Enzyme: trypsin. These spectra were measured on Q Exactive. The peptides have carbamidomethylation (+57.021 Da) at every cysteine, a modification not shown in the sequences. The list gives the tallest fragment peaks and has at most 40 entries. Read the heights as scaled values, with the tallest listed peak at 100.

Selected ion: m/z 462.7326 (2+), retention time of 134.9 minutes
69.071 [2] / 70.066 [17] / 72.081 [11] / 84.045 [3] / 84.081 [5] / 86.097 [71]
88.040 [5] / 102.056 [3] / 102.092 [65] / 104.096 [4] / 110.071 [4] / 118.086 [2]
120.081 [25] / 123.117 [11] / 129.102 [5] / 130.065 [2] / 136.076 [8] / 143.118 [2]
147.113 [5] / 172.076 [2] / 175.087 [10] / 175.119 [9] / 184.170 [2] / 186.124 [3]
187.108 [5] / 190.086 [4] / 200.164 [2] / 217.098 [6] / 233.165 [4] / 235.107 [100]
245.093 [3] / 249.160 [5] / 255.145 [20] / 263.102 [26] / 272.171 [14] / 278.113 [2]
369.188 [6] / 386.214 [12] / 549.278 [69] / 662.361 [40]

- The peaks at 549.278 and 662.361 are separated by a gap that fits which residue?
  The residue matching the gap of 113.083 is leucine or isoleucine (L/I), residue mass 113.084.

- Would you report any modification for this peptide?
  The answer is no.

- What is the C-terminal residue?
  Arginine [R].

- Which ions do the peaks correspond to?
  y1 = 175.119 | y2 = 272.171 | y3 = 386.214 | y4 = 549.278 | y5 = 662.361 | b2 = 263.102 | y2-NH3 = 255.145 | y3-NH3 = 369.188 | b2-H2O = 245.093 | a1 = 88.040 | a2 = 235.107 | internal YN = 278.113 | imm(P) = 70.066 | imm(L/I) = 86.097 | imm(F) = 120.081 | imm(Y) = 136.076

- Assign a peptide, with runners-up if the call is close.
  DFIYNPR (prob. 99%)

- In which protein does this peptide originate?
  Sodium/potassium-transporting ATPase subunit beta (atp1b3b, Q9DGI4), residues 17 to 23.

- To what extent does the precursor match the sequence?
  The m/z calculates to 462.7323, so the error is +0.6 ppm.

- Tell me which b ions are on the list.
  b2.